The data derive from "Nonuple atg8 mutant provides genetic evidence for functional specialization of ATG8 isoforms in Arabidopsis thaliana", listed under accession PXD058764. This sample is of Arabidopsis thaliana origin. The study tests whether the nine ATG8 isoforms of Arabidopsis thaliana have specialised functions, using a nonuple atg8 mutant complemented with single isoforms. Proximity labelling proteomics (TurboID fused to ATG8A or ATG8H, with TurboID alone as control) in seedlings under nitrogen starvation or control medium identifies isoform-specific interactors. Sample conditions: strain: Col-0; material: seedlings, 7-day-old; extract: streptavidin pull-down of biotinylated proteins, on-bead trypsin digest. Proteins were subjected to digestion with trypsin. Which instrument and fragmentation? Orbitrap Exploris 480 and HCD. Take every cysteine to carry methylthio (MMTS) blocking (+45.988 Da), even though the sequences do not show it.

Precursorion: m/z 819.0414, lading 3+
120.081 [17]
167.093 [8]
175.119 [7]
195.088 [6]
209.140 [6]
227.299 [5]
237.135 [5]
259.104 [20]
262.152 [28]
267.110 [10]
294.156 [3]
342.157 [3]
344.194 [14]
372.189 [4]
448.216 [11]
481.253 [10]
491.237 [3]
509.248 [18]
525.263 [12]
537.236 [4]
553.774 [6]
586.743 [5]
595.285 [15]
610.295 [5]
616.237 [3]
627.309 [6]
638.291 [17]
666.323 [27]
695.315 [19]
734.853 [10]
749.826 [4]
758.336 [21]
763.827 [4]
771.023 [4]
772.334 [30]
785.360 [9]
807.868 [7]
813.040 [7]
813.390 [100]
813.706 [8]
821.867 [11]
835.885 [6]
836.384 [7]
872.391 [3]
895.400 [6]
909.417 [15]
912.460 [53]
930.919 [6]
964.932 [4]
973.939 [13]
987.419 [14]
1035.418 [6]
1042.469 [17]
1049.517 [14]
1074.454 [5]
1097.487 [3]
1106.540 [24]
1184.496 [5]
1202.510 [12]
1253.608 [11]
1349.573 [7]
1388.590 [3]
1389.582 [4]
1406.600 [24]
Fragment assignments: y1+ +R at 175.119, y2+ +S at 262.152, y4+ +GE at 448.216, y5+ +F at 595.285, y6+ +A at 666.323, y7+ +F at 813.390, y8+ +V at 912.460, y9+ +H at 1049.517, y9++ at 525.263, y10+ +G at 1106.540, y10++ at 553.774, y11+ +F at 1253.608, y11++ at 627.309, y13++ +SQ at 734.853, y15++ +SD at 835.885, y16++ +F at 909.417, y17++ +E at 973.939, y18++ +H at 1042.469, y21+++ +GGI at 771.023, b4+ at 259.104, b5+ +I at 372.189, b6+ +H at 509.248, b7+ +E at 638.291, b8+ +F at 785.360, b9+ +S at 872.391, b10+ +D at 987.419, b11+ +S at 1074.454, b12+ +Q at 1202.510, b13+ +F at 1349.573, b14+ +G at 1406.600, b15++ +H at 772.334, b16++ +V at 821.867, b17++ +F at 895.400, b18++ +A at 930.919, b21++ +FGE at 1097.487, y17-H2O++ at 964.932, b6-H2O+ at 491.237, b12-H2O+ at 1184.496, b14-H2O+ at 1388.590, b14-NH3+ at 1389.582, b15-NH3++ at 763.827, a5+ at 344.194, a6+ at 481.253, a7+ at 610.295, p-H2O+++ at 813.040, GH-CO internal at 167.093, GH internal at 195.088, HV-CO internal at 209.140, HV internal at 237.135, HE internal at 267.110, GHV internal at 294.156, FGH internal at 342.157, imm(F) at 120.081, y15++ isotope at 836.384
Assignment: SGGGIHEFSDSQFGHVFAFGESR
How sure: 99%
Other possibilities: n/a
PTMs: none | Mass error: +1.4 ppm | Intensity explained: 89% | Bonds covered: 19 of 22 | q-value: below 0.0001 | Stretches of unproven order: S1-G2, G20-E21